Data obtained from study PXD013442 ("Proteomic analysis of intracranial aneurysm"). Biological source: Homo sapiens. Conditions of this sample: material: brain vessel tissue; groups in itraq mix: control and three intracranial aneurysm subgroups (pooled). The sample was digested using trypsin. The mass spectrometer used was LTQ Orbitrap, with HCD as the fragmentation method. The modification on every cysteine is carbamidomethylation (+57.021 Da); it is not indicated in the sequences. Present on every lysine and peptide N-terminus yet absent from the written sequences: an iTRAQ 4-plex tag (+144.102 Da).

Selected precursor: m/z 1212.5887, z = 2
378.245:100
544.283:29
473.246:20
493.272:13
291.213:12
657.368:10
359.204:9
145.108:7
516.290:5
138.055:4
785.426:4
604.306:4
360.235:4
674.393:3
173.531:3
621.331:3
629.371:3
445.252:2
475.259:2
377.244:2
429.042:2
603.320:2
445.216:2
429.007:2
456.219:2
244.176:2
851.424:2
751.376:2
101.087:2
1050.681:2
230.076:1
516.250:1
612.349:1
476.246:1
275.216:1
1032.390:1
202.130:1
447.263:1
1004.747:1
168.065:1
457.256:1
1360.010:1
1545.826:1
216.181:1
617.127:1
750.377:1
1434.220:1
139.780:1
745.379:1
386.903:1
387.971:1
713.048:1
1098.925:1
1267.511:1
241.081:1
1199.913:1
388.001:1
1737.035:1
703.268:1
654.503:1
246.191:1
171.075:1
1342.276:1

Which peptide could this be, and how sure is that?
  VDNALQSGNSQESVTEQDSK	high

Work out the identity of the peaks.
* 145.108 = tag ion
* 216.181 = a1
* 230.076 = internal DN
* 244.176 = b1
* 291.213 = y1
* 359.204 = b2
* 360.235 = y2-H2O
* 378.245 = y2
* 445.252 = a3
* 456.219 = b3-NH3
* 473.246 = b3
* 475.259 = y3-H2O
* 476.246 = y3-NH3
* 493.272 = y3
* 516.290 = a4
* 544.283 = b4
* 603.320 = y4-H2O
* 604.306 = y4-NH3
* 621.331 = y4
* 629.371 = a5
* 657.368 = b5
* 750.377 = y5
* 785.426 = b6
* 851.424 = y6